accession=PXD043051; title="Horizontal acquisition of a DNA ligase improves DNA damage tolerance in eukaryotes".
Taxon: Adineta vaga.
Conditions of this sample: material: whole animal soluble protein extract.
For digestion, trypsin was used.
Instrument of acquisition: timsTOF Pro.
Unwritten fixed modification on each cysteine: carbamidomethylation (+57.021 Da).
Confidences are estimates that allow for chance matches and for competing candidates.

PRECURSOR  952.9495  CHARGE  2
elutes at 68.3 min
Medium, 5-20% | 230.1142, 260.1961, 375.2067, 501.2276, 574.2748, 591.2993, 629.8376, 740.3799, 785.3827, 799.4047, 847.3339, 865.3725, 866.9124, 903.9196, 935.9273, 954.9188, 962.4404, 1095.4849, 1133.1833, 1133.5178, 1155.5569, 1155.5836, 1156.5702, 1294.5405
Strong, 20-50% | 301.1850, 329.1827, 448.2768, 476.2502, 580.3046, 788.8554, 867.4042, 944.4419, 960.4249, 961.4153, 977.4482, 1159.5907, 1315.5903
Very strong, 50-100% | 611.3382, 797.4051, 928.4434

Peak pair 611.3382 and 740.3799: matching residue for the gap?
With a residue mass of 129.0426, glutamate (E) matches the gap of 129.0417.

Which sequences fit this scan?
TAGVFNCNIMGEYSTLK
How sure: very high, 99%

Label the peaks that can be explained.
797.4051 (y7) | 928.4434 (y8) | 611.3382 (y5) | 788.8554 (y13^2+) | 329.1827 (b4) | 977.4482 (b9) | 448.2768 (y4) | 944.4419 (p-NH3^2+) | 960.4249 (b9-NH3) | 476.2502 (b5) | 301.1850 (a4) | 1315.5903 (y11) | 260.1961 (y2) | 740.3799 (y6) | 230.1142 (b3) | 866.9124 (y15^2+) | 1155.5836 (y10) | 847.3339 (b8-NH3) | 1294.5405 (b12)

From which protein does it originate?
CENP-V/GFA domain-containing protein (XAT740_LOCUS23402, A0A814W0X1, Adineta ricciae), residues 448 to 464; number of other genes with the same peptide: 2.

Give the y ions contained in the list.
y2, y4, y5, y6, y7, y8, y10, y11, y13 and y15.

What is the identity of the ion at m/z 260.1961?
Peak m/z 260.1961 -> y2: the last 2 residues (LK), charge 1+.

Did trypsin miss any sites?
Zero.